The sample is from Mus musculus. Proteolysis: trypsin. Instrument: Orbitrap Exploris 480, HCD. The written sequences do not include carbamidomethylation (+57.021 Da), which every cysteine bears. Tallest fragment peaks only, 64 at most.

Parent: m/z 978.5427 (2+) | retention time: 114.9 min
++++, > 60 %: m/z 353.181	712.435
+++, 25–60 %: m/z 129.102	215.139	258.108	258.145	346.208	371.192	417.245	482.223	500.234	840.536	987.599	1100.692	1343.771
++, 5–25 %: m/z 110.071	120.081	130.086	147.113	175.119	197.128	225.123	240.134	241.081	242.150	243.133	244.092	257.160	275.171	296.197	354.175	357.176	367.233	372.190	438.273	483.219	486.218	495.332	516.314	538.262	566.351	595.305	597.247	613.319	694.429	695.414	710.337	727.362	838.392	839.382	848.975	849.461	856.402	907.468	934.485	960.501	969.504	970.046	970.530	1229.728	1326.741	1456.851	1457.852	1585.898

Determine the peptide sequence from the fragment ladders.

The neutral mass calculated from the precursor m/z 978.5427 and charge 2+ is 1955.071 Da.

y fragments, read from the C-terminus, starting with one water and one proton (19.018):
y1 147.113: +128.095 = K
y2 275.171: +128.058 = Q
y3 346.208: +71.037 = A
y4 417.245: +71.037 = A
y5 516.314: +99.069 = V
y7 712.435: +196.121 = possibly P + V
y8 840.536: +128.101 = K
y9 987.599: +147.063 = F
y10 1100.692: +113.093 = L/I
y11 1229.728: +129.036 = E
y12 1343.771: +114.043 = N
y13 1456.851: +113.080 = L/I
y14 1585.898: +129.047 = E
Beyond the last y ion, up to the whole peptide (MH+): 370.18 = an open gap

From a start of one proton (1.007), the b ions read from the N-terminal end:
b2 243.133: +242.126 = possibly E + L/I, or K + N
b3 371.192: +128.059 = Q
b4 500.234: +129.042 = E
b5 613.319: +113.085 = L/I
b6 727.362: +114.043 = N
b7 856.402: +129.040 = E

Combined: <242.126>QELNELFK<196.121>VAAQK. These steps give only the mass of each gap. Leu and Ile weigh the same, so both are written L.

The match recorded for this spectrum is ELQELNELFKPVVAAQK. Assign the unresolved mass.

The gap of 242.126 is EL, calculated 242.127.
The gap of 196.121 is PV, calculated 196.121.
The peptide's calculated mass is 1955.073 Da.

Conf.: 99%
Peak identities: y7+ at 712.435, b3-H2O+ at 353.181, b3+ at 371.192, y4+ at 417.245, int(QE) at 258.108, y9+ at 987.599, b4+ at 500.234, y12+ at 1343.771, b4-H2O+ at 482.223, y8+ at 840.536, y1-H2O+ at 129.102, a2+ at 215.139, y3+ at 346.208, y2-NH3+ at 258.145, y10+ at 1100.692, y5+ at 516.314, int(PV) at 197.128, int(ELN) at 357.176, y1+ at 147.113, y11+ at 1229.728, y2+ at 275.171, y2-H2O+ at 257.160, b2-H2O+ at 225.123, b7-H2O+ at 838.392, y13+ isotope at 1457.852, b7+ at 856.402, b7-NH3+ at 839.382, b2+ at 243.133, y13+ at 1456.851, b5+ at 613.319, y1-NH3+ at 130.086, int(LQ) at 242.150, int(PVVA) at 367.233, int(PVVAA) at 438.273, int(PVV) at 296.197, int(NE) at 244.092, y14+ at 1585.898, b5-H2O+ at 595.305, immonium F at 120.081, b6+ at 727.362, int(ELNE) at 486.218, y12-NH3+ at 1326.741, y7-NH3+ at 695.414, b6-NH3+ at 710.337